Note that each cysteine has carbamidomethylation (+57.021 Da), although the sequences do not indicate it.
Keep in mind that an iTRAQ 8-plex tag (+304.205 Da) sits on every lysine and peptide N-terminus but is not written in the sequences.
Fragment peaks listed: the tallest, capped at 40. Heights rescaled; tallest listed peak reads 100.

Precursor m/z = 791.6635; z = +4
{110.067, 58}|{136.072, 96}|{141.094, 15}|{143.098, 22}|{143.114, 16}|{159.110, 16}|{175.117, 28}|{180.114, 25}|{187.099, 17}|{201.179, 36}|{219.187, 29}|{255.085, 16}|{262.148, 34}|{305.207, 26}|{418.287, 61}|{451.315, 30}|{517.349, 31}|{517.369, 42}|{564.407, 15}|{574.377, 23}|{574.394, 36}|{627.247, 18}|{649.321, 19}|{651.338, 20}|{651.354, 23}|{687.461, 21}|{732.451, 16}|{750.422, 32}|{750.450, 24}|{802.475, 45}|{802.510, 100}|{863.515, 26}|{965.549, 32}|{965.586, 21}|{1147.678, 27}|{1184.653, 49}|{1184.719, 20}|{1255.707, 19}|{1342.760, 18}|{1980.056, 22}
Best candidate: LVGIDYLSVAAYDHSAPSHLVFLESR
Confidence: 90%
Molecular formula: C138[13C]7H223N36[15N]O42
Monoisotopic mass: 3162.6657 Da
Matched intensity: 41%
Bond coverage: 12 of 25
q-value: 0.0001
Order taken from the database: L1-V2, L7-S15, P17-H19, F22-E24
Ion assignments: b5 at 802.510, y10 at 1184.653, b2 at 517.369, b3 at 574.394, y2 at 262.148, y6 at 750.422, b6 at 965.549, y1 at 175.117, b8-H2O at 1147.678, y7 at 863.515, b16 at 1980.056, b4 at 687.461, y5 at 651.338, y11 at 1255.707, y3-H2O++ at 187.099

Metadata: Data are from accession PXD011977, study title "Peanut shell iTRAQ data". The sample originates from Arachis hypogaea. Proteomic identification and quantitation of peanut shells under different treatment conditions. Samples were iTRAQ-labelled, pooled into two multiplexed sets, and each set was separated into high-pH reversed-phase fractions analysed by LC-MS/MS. Experimental condition: run type: fraction series; material: shell; extract: high-pH reversed-phase peptide fraction; itraq channels: mixed treatment conditions. Digested with trypsin. MS instrument: TripleTOF 5600.